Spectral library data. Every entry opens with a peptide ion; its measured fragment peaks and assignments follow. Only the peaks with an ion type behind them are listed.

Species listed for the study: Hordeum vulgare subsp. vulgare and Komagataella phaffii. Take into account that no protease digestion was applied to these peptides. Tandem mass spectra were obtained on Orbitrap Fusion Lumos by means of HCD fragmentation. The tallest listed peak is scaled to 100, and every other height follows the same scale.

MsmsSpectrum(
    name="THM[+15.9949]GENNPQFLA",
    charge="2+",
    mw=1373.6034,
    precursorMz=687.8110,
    ions=[
    (800.302, 100, "b7"),
    (226.119, 65, "internal PQ"),
    (120.081, 47, "Imm-F"),
    (1025.412, 38, "b9"),
    (783.277, 30, "b7-NH3"),
    (449.182, 24, "b8^2"),
    (233.165, 20, "internal FL-CO"),
    (586.746, 20, "b10^2"),
    (736.304, 19, "b7-CH4SO"),
    (513.212, 18, "b9^2"),
    (504.700, 17, "b9-NH3^2"),
    (203.139, 16, "y2"),
    (1172.480, 15, "b10"),
    (261.161, 13, "internal FL"),
    (961.416, 13, "b9-CH4SO"),
    (400.655, 12, "b7^2"),
    (110.071, 11, "Imm-H"),
    (239.115, 11, "b2"),
    (373.189, 10, "internal PQF"),
    (1008.390, 10, "b9-NH3"),
    (1108.487, 9, "b10-CH4SO"),
    (440.670, 9, "b8-NH3^2"),
    (578.237, 8, "b10-NH3^2"),
    (392.143, 7, "b7-NH3^2"),
    (504.212, 7, "b9-H2O^2"),
    (101.071, 6, "Imm-Q"),
    (575.320, 6, "y5"),
    (782.292, 6, "b7-H2O"),
    (572.217, 5, "b5"),
    (386.152, 5, "b3"),
    (102.055, 4, "Imm-E"),
    (322.150, 4, "b3-CH4SO"),
    (833.356, 4, "b8-CH4SO")
]
)
Confidence: 99%

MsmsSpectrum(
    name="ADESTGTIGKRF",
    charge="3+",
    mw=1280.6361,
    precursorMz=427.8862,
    ions=[
    (507.305, 100, "y4"),
    (778.458, 84, "y7"),
    (620.389, 59, "y5"),
    (159.077, 53, "a2"),
    (187.072, 44, "b2"),
    (483.774, 38, "y9^2"),
    (879.506, 32, "y8"),
    (539.290, 29, "y10-H2O^2"),
    (721.437, 29, "y6"),
    (389.734, 27, "y7^2"),
    (966.538, 24, "y9"),
    (120.081, 21, "Imm-F"),
    (440.259, 21, "y8^2"),
    (102.055, 21, "Imm-E"),
    (605.810, 18, "y11^2"),
    (431.252, 15, "y8-H2O^2"),
    (548.294, 14, "y10^2")
]
)
Confidence: 99%